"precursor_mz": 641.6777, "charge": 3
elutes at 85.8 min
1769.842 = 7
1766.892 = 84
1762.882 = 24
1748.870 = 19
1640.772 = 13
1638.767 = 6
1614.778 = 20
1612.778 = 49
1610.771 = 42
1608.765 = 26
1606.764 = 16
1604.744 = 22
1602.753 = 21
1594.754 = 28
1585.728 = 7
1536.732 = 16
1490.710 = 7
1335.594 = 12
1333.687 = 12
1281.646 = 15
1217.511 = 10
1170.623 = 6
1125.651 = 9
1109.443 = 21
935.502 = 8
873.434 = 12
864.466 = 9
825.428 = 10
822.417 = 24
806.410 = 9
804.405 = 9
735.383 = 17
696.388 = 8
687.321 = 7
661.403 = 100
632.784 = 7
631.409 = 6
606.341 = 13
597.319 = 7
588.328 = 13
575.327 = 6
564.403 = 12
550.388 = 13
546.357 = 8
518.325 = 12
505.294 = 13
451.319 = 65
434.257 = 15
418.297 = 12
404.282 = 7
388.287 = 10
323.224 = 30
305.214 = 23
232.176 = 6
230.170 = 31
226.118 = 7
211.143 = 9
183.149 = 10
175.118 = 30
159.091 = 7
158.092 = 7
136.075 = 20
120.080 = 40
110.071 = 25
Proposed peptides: {"[TMTpro]-MNTLEMTPEVK[TMTpro] and a sodium ion in place of a proton (+21.982 Da), position not fixed by the fragments": "outside chance", "[TMTpro]-EYVESLHQNSRTR": "outside chance"}
Neutral mass: 1922.011 Da
Identified fragments (best match): 451.319 -> y_1 +K[TMTpro] | 550.388 -> y_2 +V | 735.383 -> y_10-H2O^2+ | 305.214 -> intact tag

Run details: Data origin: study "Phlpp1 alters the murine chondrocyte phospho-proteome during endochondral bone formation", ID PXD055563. Taxon: Mus musculus. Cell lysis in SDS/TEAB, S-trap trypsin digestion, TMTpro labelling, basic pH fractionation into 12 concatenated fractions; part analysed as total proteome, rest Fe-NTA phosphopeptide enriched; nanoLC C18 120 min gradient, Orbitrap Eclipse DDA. Conditions of this sample: material: chondrocytes; extract: total protein (unenriched); fraction: 05. Peptides were generated by digestion with trypsin.